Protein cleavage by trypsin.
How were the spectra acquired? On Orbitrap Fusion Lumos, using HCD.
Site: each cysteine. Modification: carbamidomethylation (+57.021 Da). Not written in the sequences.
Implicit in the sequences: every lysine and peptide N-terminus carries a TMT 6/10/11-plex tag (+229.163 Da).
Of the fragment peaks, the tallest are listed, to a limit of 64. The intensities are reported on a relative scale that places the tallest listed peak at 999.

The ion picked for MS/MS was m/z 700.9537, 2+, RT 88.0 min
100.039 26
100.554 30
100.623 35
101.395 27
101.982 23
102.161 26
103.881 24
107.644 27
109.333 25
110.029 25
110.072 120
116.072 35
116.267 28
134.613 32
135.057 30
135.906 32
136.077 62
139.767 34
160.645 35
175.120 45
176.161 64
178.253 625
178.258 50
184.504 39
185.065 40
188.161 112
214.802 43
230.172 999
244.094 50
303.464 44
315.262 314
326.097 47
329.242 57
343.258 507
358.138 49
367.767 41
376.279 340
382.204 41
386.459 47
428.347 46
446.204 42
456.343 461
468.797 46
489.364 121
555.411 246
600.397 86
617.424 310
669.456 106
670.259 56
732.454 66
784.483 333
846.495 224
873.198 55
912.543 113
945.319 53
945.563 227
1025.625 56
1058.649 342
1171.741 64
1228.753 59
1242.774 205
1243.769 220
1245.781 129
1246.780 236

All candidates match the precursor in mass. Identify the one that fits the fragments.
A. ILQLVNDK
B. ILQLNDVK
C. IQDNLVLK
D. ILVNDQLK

D, which is ILVNDQLK. Matched b and y ions per candidate: 6 for A, 6 for B, 6 for C and 14 for D.

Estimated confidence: very strong
Peaks accounted for:
tag ion	230.172
int. DQ	244.094
a1	315.262
b1	343.258
int. NDQ	358.138
y1	376.279
a2	428.347
b2	456.343
y2	489.364
b3	555.411
y3-NH3	600.397
y3	617.424
b4	669.456
y4	732.454
b5	784.483
y5	846.495
b6	912.543
y6	945.563
b7	1025.625
y7	1058.649